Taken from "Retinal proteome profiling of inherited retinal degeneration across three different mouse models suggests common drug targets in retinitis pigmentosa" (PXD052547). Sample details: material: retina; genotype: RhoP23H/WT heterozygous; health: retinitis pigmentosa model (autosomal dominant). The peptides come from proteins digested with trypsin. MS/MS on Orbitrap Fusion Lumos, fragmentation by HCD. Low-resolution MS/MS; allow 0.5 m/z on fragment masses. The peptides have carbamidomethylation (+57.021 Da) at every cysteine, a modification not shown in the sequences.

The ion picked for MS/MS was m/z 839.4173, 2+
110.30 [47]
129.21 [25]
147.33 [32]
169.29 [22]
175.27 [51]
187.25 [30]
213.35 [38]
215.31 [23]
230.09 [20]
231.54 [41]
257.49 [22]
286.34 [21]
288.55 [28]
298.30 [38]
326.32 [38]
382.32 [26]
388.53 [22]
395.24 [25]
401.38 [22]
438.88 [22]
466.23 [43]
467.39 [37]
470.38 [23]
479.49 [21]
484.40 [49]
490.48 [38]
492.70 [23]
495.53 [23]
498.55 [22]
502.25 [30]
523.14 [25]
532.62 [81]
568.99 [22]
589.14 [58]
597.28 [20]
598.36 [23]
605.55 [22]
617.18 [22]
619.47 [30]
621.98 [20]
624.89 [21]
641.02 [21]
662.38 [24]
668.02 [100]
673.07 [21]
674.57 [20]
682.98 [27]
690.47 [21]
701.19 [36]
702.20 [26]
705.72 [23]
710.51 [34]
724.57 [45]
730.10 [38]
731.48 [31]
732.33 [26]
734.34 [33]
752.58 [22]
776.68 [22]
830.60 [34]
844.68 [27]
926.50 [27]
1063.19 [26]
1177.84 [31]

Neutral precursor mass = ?
1676.820 Da, the result of (m/z minus 1.00728) times 2.

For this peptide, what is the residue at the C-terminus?
Arginine, symbol R.

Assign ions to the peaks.
175.27 is y1; 490.48 is y4; 619.47 is y5; 926.50 is y7; 532.62 is y8^2+; 589.14 is y9^2+; 668.02 is y11^2+; 724.57 is y12^2+; 502.25 is b5; 752.58 is b7; 213.35 is b2-H2O; 326.32 is b3-H2O; 484.40 is b5-H2O; 597.28 is b6-H2O; 830.60 is precursor-H2O^2+; 110.30 is H immonium

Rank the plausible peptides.
ETISALHFCETLTR 0.99

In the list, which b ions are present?
b5 and b7.

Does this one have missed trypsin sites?
The peptide contains none.